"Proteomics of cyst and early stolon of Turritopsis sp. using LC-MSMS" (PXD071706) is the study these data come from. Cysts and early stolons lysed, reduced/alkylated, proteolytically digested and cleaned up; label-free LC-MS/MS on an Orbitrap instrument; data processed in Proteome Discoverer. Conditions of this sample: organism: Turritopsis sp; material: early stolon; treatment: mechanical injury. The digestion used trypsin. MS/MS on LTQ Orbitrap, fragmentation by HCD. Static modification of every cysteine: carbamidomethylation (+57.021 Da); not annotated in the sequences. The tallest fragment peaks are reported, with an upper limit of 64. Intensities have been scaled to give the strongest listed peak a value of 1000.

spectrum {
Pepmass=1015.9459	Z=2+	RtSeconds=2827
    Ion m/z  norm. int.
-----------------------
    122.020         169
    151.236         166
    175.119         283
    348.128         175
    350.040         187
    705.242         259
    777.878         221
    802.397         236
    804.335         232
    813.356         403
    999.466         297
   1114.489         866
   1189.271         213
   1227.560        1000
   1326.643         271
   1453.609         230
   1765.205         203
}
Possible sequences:
1. TDMENNVIVSDYTQMDR | 80%
2. TDMDNQVIVSDYTQMDR | 10%
The fragments do not clearly separate these candidates.
Peak identities (first sequence):
| m/z | ion |
|---|---|
| 1227.56 | y10 |
| 1114.49 | y9 |
| 813.36 | y6 |
| 999.47 | b9-NH3 |
| 175.12 | y1 |
| 1326.64 | y11 |
| 705.24 | b6 |
| 804.34 | b7 |
| 777.88 | y13++ |
| 348.13 | b3 |